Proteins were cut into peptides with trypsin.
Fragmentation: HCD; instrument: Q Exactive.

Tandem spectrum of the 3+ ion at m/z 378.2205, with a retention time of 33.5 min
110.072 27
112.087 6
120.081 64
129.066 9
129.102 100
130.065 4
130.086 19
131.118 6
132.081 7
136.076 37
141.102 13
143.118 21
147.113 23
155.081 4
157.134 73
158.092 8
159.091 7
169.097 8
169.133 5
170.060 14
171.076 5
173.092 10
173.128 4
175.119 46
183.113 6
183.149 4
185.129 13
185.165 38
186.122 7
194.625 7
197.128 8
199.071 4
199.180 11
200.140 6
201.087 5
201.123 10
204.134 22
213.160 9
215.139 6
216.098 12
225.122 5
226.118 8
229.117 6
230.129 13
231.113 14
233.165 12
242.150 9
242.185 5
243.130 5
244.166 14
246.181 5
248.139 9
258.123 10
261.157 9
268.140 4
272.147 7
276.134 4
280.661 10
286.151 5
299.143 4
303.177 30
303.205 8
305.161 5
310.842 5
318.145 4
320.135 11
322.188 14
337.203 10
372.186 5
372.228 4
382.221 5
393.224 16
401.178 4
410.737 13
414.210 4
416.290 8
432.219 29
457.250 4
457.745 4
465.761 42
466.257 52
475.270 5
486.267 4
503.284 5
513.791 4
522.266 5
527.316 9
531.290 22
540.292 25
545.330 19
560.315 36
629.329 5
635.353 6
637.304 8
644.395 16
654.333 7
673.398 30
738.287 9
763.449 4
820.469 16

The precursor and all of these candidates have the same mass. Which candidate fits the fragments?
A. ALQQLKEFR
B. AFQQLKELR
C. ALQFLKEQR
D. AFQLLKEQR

ALQFLKEQR, candidate C. Number of matched b and y ions: 6 for A, 2 for B, 10 for C and 7 for D.

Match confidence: firm
Matched peaks: immonium R-NH3 = 112.087, immonium F = 120.081, a2 = 157.134, y1-NH3 = 158.092, y1 = 175.119, b2 = 185.129, y4-NH3^2+ = 272.147, y4^2+ = 280.661, y2-NH3 = 286.151, y2 = 303.177, y5^2+ = 337.203, y6^2+ = 410.737, y3-H2O = 414.210, y3 = 432.219, y7-H2O^2+ = 465.761, y7-NH3^2+ = 466.257, y4 = 560.315, y5 = 673.398, y6 = 820.469